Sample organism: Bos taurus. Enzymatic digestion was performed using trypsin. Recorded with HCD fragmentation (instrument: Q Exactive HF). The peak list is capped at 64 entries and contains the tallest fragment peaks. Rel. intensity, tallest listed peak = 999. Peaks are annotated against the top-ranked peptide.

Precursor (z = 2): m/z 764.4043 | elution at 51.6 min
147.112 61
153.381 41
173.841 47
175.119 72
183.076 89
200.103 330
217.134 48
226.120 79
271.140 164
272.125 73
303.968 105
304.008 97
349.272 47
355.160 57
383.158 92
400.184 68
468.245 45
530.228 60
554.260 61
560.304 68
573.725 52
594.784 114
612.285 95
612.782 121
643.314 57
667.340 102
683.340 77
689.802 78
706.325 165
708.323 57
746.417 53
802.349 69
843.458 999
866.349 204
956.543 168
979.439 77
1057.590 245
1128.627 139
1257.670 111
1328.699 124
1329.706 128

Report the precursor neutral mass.
1526.794 Da, i.e. (m/z − 1.00728) × 2.

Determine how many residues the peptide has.
Its length is 15 residues.

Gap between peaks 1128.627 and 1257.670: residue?
Measured gap 129.043 versus residue mass 129.043: a match to glutamate (E).

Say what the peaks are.
147.11 → y1
560.30 → y5
843.46 → y8
956.54 → y9
1057.59 → y10
1128.63 → y11
1257.67 → y12
1328.70 → y13
200.10 → b2
271.14 → b3
400.18 → b4
183.08 → b2-NH3
383.16 → b4-NH3
554.26 → b6-H2O
667.34 → b7-H2O
272.13 → int(AEA)
1329.71 → y13 M+1

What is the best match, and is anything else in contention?
AQAEATLPSVQADVK, 99%

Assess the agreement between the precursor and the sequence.
The computed m/z is 764.4043; the error is therefore 0.0 ppm.

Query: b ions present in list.
b2, b3 and b4.

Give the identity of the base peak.
That peak, m/z 843.458, is y8: the last 8 residues (PSVQADVK), charge 1+.

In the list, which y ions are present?
y1, y5, y8, y9, y10, y11, y12 and y13.